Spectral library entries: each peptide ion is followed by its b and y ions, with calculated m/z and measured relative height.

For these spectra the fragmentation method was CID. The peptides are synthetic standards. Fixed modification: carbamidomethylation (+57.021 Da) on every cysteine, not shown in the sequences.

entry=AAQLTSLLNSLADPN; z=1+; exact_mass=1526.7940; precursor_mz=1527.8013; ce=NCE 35
1298.6951 <100.0> b13; 1183.6681 <32.0> b12; 999.5469 <20.0> b10; 1112.6310 <19.0> b11; 798.4720 <17.0> b8; 912.5149 <11.0> b9;
685.3879 <5.0> b7; 843.4207 <4.0> y8; 730.3366 <2.0> y7; 1395.7478 <2.0> b14; 956.5048 <1.0> y9; 1043.5367 <1.0> y10

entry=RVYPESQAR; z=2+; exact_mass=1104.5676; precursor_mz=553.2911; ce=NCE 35
461.2467 <100.0> y4; 645.3355 <94.3> b5; 419.2401 <51.4> b3; 687.3420 <51.4> y6; 949.4738 <51.4> y8; 850.4053 <45.7> y7;
931.4632 <42.8> b8; 860.4261 <34.3> b7; 175.1190 <22.9> y1; 732.3675 <14.3> b6; 344.1747 <8.6> y6²⁺; 466.2352 <8.6> b8²⁺;
516.2929 <8.6> b4; 246.1561 <5.7> y2; 256.1768 <5.7> b2; 366.6874 <5.7> b6²⁺; 425.7063 <5.7> y7²⁺; 430.7167 <5.7> b7²⁺;
323.1714 <2.9> b5²⁺; 374.2146 <2.9> y3; 590.2892 <2.9> y5

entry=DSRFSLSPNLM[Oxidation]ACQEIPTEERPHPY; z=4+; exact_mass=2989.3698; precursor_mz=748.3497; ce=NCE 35
733.3384 <100.0> y18³⁺; 863.8963 <97.0> y14²⁺; 937.4140 <67.0> y15²⁺; 793.3839 <50.0> b7; 828.3777 <50.0> y13²⁺; 669.3467 <41.0> y5;
662.9731 <28.0> y16³⁺; 632.8032 <26.0> b11²⁺; 559.2855 <23.0> b10²⁺; 563.2698 <20.0> y9²⁺; 993.9561 <17.0> y16²⁺; 619.8118 <16.0> y10²⁺;
668.3217 <16.0> b12²⁺; 706.3519 <16.0> b6; 625.2784 <15.0> y15³⁺; 684.3331 <15.0> y11²⁺; 762.3490 <15.0> y19³⁺; 1004.4796 <15.0> b9;
829.0544 <14.0> y21³⁺; 1099.5039 <12.0> y18²⁺; 576.2667 <10.0> y14³⁺; 552.5876 <9.0> y13³⁺; 1050.9775 <8.0> y17²⁺; 502.7434 <6.0> b9²⁺;
933.4297 <6.0> b16²⁺; 1032.4799 <6.0> b18²⁺; 1125.5323 <6.0> y9; 878.0772 <5.0> y22³⁺; 1117.5636 <5.0> b10; 279.1339 <4.0> y2;
593.2678 <4.0> b5; 812.3663 <4.0> b14²⁺; 876.8876 <4.0> b15²⁺; 798.3893 <3.0> y6; 930.1109 <3.0> y23³⁺; 397.1956 <2.0> b7²⁺;
445.7220 <2.0> b8²⁺; 456.5579 <2.0> y11³⁺; 506.2358 <2.0> b4; 514.7434 <2.0> y8²⁺; 800.0437 <2.0> y20³⁺; 890.4366 <2.0> b8;
904.7550 <2.0> b23³⁺; 937.1059 <2.0> b24³⁺; 1264.5990 <2.0> b11; 359.1674 <1.0> b3; 513.2456 <1.0> y4; 700.9874 <1.0> y17³⁺;
826.7178 <1.0> b21³⁺; 859.0687 <1.0> b22³⁺; 959.1216 <1.0> y24³⁺; 981.9561 <1.0> b17²⁺; 1335.6361 <1.0> b12

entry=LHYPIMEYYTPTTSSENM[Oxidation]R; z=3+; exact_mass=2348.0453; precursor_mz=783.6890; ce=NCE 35
656.3076 <100.0> b10²⁺; 519.7297 <89.0> y9²⁺; 1038.4520 <88.0> y9; 739.3040 <39.0> y6; 1311.6078 <31.0> b10; 840.3516 <30.0> y7;
605.7837 <28.0> b9²⁺; 570.2535 <27.0> y10²⁺; 652.2719 <26.0> y5; 884.4335 <19.0> b7; 755.3909 <16.0> b6; 1139.4998 <16.0> y10;
1210.5602 <16.0> b9; 1047.4968 <13.0> b8; 733.3168 <12.0> y12²⁺; 849.3976 <12.0> b14²⁺; 511.2664 <11.0> b4; 805.8816 <11.0> b13²⁺;
941.3993 <11.0> y8; 524.2521 <10.0> b8²⁺; 957.4349 <10.0> b16²⁺; 414.2136 <9.0> b3; 565.2399 <9.0> y4; 797.8381 <8.0> y13²⁺;
436.1973 <6.0> y3; 1049.9585 <6.0> y17²⁺; 1087.9741 <6.0> b18²⁺; 892.9136 <5.0> b15²⁺; 968.4268 <5.0> y16²⁺; 251.1503 <4.0> b2;
624.3504 <4.0> b5; 704.8339 <4.0> b11²⁺; 1014.4564 <4.0> b17²⁺; 651.7852 <3.0> y11²⁺; 863.3584 <3.0> y14²⁺; 420.6794 <2.0> y7²⁺;
442.7204 <2.0> b7²⁺; 471.2033 <2.0> y8²⁺; 1302.5631 <2.0> y11; 919.9004 <1.0> y15²⁺

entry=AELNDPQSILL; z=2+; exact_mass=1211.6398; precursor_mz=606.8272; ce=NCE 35
968.4683 <100.0> b9; 670.4134 <68.2> y6; 543.2409 <65.9> b5; 245.1860 <50.0> y2; 445.3021 <36.4> y4; 1081.5524 <27.3> b10;
768.3522 <25.0> b7; 428.2140 <13.6> b4; 785.4404 <13.6> y7; 314.1711 <9.1> b3; 855.3843 <9.1> b8; 573.3607 <6.8> y5;
899.4833 <6.8> y8; 201.0870 <4.5> b2; 358.2700 <4.5> y3

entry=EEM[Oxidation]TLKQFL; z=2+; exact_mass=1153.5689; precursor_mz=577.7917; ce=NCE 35
535.3239 <100.0> y4; 512.2444 <33.0> b8²⁺; 279.1703 <28.0> y2; 876.4131 <23.0> b7; 749.4556 <18.0> y6; 620.2596 <17.0> b5;
513.2704 <12.0> y8²⁺; 648.4079 <11.0> y5; 407.2289 <10.0> y3; 896.4910 <9.0> y7; 448.7491 <8.0> y7²⁺; 1023.4816 <8.0> b8;
406.1279 <4.0> b3; 438.7102 <4.0> b7²⁺; 748.3546 <4.0> b6; 259.0925 <3.0> b2; 507.1755 <3.0> b4; 375.2314 <1.0> y6²⁺

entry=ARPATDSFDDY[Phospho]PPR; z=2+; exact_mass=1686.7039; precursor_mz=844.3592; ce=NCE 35
612.2542 <100.0> y4; 1076.4084 <100.0> y8; 961.4374 <23.0> b9; 727.2811 <22.0> y5; 1460.5730 <21.0> y12; 1319.4940 <7.0> b11;
369.2245 <5.0> y3; 730.7901 <3.0> y12²⁺; 497.2831 <2.0> b5; 699.3420 <2.0> b7; 808.8407 <2.0> y13²⁺; 989.3765 <2.0> y7;
1191.4354 <2.0> y9; 1292.4830 <2.0> y10; 396.2354 <1.0> b4; 538.7358 <1.0> b10²⁺; 682.2637 <1.0> y11²⁺; 1363.5203 <1.0> y11;
1513.5995 <1.0> b13

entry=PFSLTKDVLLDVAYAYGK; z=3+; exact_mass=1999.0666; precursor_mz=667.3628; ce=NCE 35
878.4800 <100.0> y16²⁺; 615.3425 <97.0> b11²⁺; 886.4305 <88.0> y8; 601.2980 <82.0> y5; 771.4036 <46.0> y7; 557.8290 <33.0> b10²⁺;
700.3952 <33.0> b13²⁺; 1001.5666 <33.0> b9; 999.5146 <32.0> y9; 672.3351 <30.0> y6; 888.4825 <24.0> b8; 438.2347 <23.0> y4;
367.1976 <22.0> y3; 501.2870 <22.0> b9²⁺; 952.0142 <20.0> y17²⁺; 445.2445 <18.0> b4; 546.2922 <16.0> b5; 606.3372 <16.0> y11²⁺;
817.4454 <16.0> b15²⁺; 245.1284 <14.0> b2; 781.9269 <14.0> b14²⁺; 834.9640 <12.0> y15²⁺; 674.3872 <11.0> b6; 778.4219 <11.0> y14²⁺;
500.2609 <10.0> y9²⁺; 1114.6506 <9.0> b10; 789.4141 <7.0> b7; 332.1605 <6.0> b3; 727.8981 <6.0> y13²⁺; 1112.5986 <6.0> y10;
1229.6776 <6.0> b11; 204.1343 <5.0> y2; 898.9771 <5.0> b16²⁺; 386.2054 <4.0> y7²⁺; 556.8030 <4.0> y10²⁺; 927.4879 <3.0> b17²⁺;
395.2107 <2.0> b7²⁺; 443.7189 <2.0> y8²⁺; 1211.6670 <2.0> y11; 1326.6940 <1.0> y12

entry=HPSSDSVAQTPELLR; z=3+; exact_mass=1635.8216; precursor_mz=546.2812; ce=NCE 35
627.3824 <100.0> y5; 505.7305 <91.3> b10²⁺; 455.2067 <60.9> b9²⁺; 710.3104 <52.2> b7; 391.1774 <34.8> b8²⁺; 314.1949 <30.5> y5²⁺;
728.4301 <26.1> y6; 530.3297 <21.7> y4; 355.6588 <17.4> b7²⁺; 364.7187 <17.4> y6²⁺; 701.8622 <17.4> y13²⁺; 731.8622 <17.4> b14²⁺;
781.3475 <17.4> b8; 909.4061 <17.4> b9; 235.1190 <13.0> b2; 464.2665 <13.0> y8²⁺; 524.2100 <13.0> b5; 611.2420 <13.0> b6;
856.4887 <13.0> y7; 175.1190 <8.7> y1; 401.2871 <8.7> y3; 428.7480 <8.7> y7²⁺; 675.3203 <8.7> b13²⁺; 750.3887 <8.7> y14²⁺;
1010.4537 <8.7> b10; 513.8007 <4.3> y9²⁺; 658.3463 <4.3> y12²⁺

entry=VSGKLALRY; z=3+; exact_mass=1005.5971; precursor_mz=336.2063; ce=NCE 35
454.2716 <100.0> y8²⁺; 410.7556 <32.0> y7²⁺; 187.1077 <4.0> b2; 451.2664 <2.0> y3; 318.1974 <1.0> y5²⁺; 522.3035 <1.0> y4;
635.3875 <1.0> y5

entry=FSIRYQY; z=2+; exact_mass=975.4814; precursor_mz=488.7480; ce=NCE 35
795.4148 <100.0> b6; 742.3882 <60.0> y5; 182.0812 <42.0> y1; 398.2110 <38.0> b6²⁺; 235.1077 <27.0> b2; 629.3042 <26.0> y4;
504.2929 <22.0> b4; 667.3562 <15.0> b5; 829.4203 <15.0> y6; 473.2031 <12.0> y3; 310.1397 <4.0> y2; 415.2138 <3.0> y6²⁺;
334.1818 <2.0> b5²⁺; 371.6978 <2.0> y5²⁺; 348.1918 <1.0> b3

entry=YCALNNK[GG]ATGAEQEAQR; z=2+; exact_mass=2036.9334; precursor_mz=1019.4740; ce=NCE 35
989.4647 <100.0> y9; 1060.5018 <99.0> y10; 888.4170 <95.0> y8; 760.3584 <44.0> y6; 631.3158 <36.0> y5; 978.4462 <34.0> b7;
1530.7255 <30.0> y13; 1302.6396 <27.0> y11; 831.3955 <25.0> y7; 1416.6826 <25.0> y12; 857.9270 <22.0> y15²⁺; 1150.5310 <20.0> b9;
1049.4833 <19.0> b8; 374.2146 <17.0> y3; 503.2572 <17.0> y4; 395.1384 <16.0> b3; 822.4084 <14.0> y14²⁺; 1278.5896 <14.0> b11;
1407.6321 <13.0> b12; 765.8664 <10.0> y13²⁺; 832.8703 <9.0> b14²⁺; 1664.7333 <9.0> b14; 736.3083 <8.0> b6; 937.9423 <8.0> y16²⁺;
1863.8290 <8.0> b16; 622.2654 <7.0> b5; 508.2224 <6.0> b4; 1535.6907 <6.0> b13; 324.1013 <5.0> b2; 303.1775 <4.0> y2;
1207.5525 <4.0> b10; 1643.8096 <4.0> y14; 1735.7704 <4.0> b15; 708.8449 <3.0> y12²⁺; 1714.8467 <3.0> y15; 525.2453 <2.0> b8²⁺;
639.7984 <2.0> b11²⁺

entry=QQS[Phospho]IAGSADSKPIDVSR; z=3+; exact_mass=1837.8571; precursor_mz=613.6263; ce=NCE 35
651.8361 <100.0> y13²⁺; 686.3832 <49.0> y6; 451.2587 <25.0> y8²⁺; 708.3781 <18.0> y14²⁺; 791.8773 <18.0> y15²⁺; 587.8068 <13.0> y11²⁺;
361.2194 <12.0> y3; 508.7722 <12.0> y9²⁺; 544.2908 <11.0> y10²⁺; 343.6952 <8.0> y6²⁺; 476.2463 <6.0> y4; 616.3175 <6.0> y12²⁺;
589.3304 <5.0> y5; 682.3163 <4.0> b13²⁺; 789.3640 <4.0> b15²⁺; 832.8800 <4.0> b16²⁺; 407.7427 <3.0> y7²⁺; 577.2479 <3.0> b11²⁺;
901.5101 <3.0> y8; 424.1228 <2.0> b3; 537.2068 <2.0> b4; 739.8298 <2.0> b14²⁺; 814.4781 <2.0> y7; 855.9066 <2.0> y16²⁺;
938.3615 <2.0> b9; 257.1244 <1.0> b2; 262.1510 <1.0> y2; 823.3346 <1.0> b8